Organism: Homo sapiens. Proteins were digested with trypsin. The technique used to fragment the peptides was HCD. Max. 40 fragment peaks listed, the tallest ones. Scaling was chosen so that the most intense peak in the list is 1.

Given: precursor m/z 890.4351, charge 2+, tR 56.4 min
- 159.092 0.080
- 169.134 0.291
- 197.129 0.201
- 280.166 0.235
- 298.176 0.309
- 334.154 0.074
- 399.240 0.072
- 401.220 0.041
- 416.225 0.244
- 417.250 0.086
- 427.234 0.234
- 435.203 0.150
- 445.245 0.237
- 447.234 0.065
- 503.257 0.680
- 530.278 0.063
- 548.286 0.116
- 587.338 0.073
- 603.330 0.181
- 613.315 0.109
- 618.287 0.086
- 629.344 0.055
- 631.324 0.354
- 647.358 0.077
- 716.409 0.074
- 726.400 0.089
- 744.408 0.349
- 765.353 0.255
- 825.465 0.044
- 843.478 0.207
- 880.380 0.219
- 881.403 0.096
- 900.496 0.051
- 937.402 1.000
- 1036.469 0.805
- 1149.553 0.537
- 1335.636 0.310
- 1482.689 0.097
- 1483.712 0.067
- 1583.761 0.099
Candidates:
  PVTFWIVGDFDSPSGR - 0.90
Chemical formula: C83H118N20O24; Calculated mass: 1778.8628 Da; Intensity explained: 94%; Species: Homo sapiens; Precursor neutral mass: 1778.856 Da
Explained peaks: 416.225 y4 | 503.257 y5 | 618.287 y6 | 765.353 y7 | 880.380 y8 | 937.402 y9 | 1036.469 y10 | 1149.553 y11 | 1335.636 y12 | 1482.689 y13 | 1583.761 y14 | 197.129 b2 | 298.176 b3 | 445.245 b4 | 631.324 b5 | 744.408 b6 | 843.478 b7 | 900.496 b8 | 280.166 b3-H2O | 427.234 b4-H2O | 613.315 b5-H2O | 726.400 b6-H2O | 825.465 b7-H2O | 169.134 a2 | 417.250 a4 | 603.330 a5 | 716.409 a6 | 334.154 int(FW) | 399.240 int(WIV) | 435.203 int(TFW) | 548.286 int(TFWI) | 159.092 immonium W